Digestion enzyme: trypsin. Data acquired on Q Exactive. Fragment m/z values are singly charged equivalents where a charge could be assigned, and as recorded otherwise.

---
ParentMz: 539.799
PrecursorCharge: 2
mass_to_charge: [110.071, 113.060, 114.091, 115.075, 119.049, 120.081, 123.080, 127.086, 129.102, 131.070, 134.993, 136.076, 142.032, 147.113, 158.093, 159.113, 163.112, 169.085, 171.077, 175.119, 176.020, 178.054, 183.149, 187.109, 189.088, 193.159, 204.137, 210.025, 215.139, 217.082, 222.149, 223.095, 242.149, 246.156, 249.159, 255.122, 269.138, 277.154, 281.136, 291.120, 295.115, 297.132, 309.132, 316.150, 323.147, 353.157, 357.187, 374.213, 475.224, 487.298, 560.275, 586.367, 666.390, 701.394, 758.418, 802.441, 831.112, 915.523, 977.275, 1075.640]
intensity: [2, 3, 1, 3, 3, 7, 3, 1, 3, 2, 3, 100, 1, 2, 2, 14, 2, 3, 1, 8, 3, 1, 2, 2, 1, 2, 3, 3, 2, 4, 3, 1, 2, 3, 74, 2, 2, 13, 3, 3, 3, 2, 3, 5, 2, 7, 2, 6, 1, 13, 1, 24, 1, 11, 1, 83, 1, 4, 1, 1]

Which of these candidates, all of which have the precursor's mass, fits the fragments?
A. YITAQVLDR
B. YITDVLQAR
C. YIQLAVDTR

It's B: YITDVLQAR. Ion matches (b and y): 5 for A, 9 for B and 4 for C.

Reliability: 0.99
Marked peaks: immonium Y at 136.076, y(7) at 802.441, a(2) at 249.159, y(5) at 586.367, y(4) at 487.298, b(2) at 277.154, y(6) at 701.394, y(1) at 175.119, y(3) at 374.213, TDV internal at 316.150, TD internal at 217.082, y(8) at 915.523, y(2) at 246.156, y(3)-NH3 at 357.187, LQ internal at 242.149, y(1)-NH3 at 158.093, IT internal at 215.139, b(4)-H2O at 475.224, TD-CO internal at 189.088